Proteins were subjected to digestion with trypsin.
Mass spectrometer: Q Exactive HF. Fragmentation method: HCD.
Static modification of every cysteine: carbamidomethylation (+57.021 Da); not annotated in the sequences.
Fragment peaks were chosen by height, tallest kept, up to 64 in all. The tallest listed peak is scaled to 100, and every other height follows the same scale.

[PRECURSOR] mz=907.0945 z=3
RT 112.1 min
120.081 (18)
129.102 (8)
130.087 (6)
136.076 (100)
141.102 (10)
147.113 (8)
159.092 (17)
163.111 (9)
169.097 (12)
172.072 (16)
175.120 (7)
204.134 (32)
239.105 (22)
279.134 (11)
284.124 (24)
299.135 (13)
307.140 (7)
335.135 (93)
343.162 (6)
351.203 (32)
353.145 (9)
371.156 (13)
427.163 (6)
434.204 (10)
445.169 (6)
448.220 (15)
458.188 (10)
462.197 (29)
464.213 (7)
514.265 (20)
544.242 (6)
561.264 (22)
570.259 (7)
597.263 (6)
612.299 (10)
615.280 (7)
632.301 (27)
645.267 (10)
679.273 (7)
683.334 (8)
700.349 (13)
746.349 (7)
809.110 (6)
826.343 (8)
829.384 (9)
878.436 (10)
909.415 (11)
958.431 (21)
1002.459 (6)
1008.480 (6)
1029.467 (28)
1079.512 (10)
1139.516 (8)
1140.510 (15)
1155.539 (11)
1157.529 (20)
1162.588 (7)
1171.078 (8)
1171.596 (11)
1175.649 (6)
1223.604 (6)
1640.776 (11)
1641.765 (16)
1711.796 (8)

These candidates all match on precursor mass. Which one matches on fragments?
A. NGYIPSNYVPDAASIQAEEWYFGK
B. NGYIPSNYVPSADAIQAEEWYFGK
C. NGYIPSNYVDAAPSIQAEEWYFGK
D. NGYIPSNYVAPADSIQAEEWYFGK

Answer: D
Per candidate, the matched b and y ions number 17 for A, 17 for B, 17 for C and 19 for D.

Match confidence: confident, 99%
Annotation: Imm-F = 120.08 | y1-H2O = 129.10 | y1-NH3 = 130.09 | Imm-Y = 136.08 | AP-CO internal = 141.10 | y1 = 147.11 | Imm-W = 159.09 | AP internal = 169.10 | b2 = 172.07 | y2 = 204.13 | PAD internal = 284.12 | PSN internal = 299.14 | a3 = 307.14 | b3 = 335.14 | y3 = 351.20 | PADS internal = 371.16 | EEW-H2O internal = 427.16 | EEW internal = 445.17 | b4 = 448.22 | QAEE internal = 458.19 | PSNY internal = 462.20 | SNYV internal = 464.21 | y4 = 514.27 | PSNYV internal = 561.26 | y9-H2O++ = 570.26 | PADSIQ internal = 612.30 | b6-NH3 = 615.28 | b6 = 632.30 | y5 = 700.35 | b7 = 746.35 | y6 = 829.38 | b8 = 909.42 | y7 = 958.43 | b9 = 1008.48 | y8 = 1029.47 | b10 = 1079.51 | y9-H2O = 1139.52 | y9-NH3 = 1140.51 | y9 = 1157.53 | y14 = 1640.78 | y14 isotope = 1641.77 | y15 = 1711.80